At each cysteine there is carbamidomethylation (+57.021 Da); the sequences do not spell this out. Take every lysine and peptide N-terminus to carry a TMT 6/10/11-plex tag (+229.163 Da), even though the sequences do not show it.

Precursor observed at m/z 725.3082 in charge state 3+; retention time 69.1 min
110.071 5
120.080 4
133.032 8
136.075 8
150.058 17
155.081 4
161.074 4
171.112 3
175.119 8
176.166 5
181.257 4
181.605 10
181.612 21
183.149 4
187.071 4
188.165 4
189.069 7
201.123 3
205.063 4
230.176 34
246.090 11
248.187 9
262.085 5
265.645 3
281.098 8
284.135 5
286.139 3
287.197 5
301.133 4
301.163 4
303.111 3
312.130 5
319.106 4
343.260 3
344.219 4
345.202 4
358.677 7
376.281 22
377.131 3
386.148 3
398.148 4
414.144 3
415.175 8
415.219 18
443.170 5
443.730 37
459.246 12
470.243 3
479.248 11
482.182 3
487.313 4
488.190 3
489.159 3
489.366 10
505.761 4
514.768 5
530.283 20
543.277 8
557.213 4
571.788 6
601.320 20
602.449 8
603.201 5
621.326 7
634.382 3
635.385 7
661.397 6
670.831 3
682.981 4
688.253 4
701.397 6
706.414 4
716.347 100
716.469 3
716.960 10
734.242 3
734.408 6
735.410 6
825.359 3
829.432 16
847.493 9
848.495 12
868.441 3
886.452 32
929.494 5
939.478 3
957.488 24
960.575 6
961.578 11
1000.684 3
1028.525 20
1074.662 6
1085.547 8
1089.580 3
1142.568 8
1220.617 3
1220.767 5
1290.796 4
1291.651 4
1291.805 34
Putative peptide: NDAADLGAAGGMGGMGGM(ox)GGMM
Chance of being right: 0.35
Other possibilities: NDAADLGAAGGMGGM(ox)GGMGGMM, 0.30; NDAADLGAAGGM(ox)GGMGGMGGMM, 0.30
The fragments leave the site open.
Protein: Chaperonin GroEL (groEL, P0A6F7); Taxon: Escherichia coli; Observed mass: 2172.903 Da
Identified fragments (best match):
150.058 → y1
246.090 → int. GGM
262.085 → int. GGM(ox)
281.098 → y2
286.139 → int. DLG
303.111 → int. GGMG
319.106 → int. GGM(ox)G
344.219 → b1
377.131 → y4-H2O
459.246 → b2
530.283 → b3
601.320 → b4
716.347 → b5
829.432 → b6
868.441 → b7-H2O
886.452 → b7
929.494 → a8
939.478 → b8-H2O
957.488 → b8
1028.525 → b9
1085.547 → b10
1142.568 → b11

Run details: Sample organism: Escherichia coli. Conditions of this sample: strain: DH5-alpha; material: cell lysate digest; medium: LB broth. The enzyme used for digestion was trypsin. The spectra come from Orbitrap Fusion, and fragmentation was by HCD.